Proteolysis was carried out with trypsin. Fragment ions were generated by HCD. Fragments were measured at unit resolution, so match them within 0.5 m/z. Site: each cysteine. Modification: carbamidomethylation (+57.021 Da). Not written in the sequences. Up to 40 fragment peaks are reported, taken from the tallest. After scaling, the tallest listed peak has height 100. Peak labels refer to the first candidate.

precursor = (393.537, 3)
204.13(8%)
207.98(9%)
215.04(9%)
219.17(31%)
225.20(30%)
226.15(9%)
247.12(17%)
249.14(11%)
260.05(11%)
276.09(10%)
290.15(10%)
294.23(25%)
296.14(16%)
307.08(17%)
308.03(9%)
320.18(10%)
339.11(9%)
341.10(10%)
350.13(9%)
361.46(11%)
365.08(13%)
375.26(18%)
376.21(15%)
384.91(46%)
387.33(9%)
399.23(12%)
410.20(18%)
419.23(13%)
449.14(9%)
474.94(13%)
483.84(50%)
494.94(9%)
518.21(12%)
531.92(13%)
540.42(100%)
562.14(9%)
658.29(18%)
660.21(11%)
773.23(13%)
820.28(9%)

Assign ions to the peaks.
y2 +CK 307.08
y4 +PN 518.21
y4^2+ 260.05
y5^2+ +Y 341.10
y6^2+ +R 419.23
y7^2+ +E 483.84
y8^2+ +L 540.42
y2-17 290.15

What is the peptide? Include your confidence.
VLERYPNCK 99%

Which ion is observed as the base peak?
The peak at m/z 540.42 is y8^2+: the last 8 residues (LERYPNCK), charge 2+.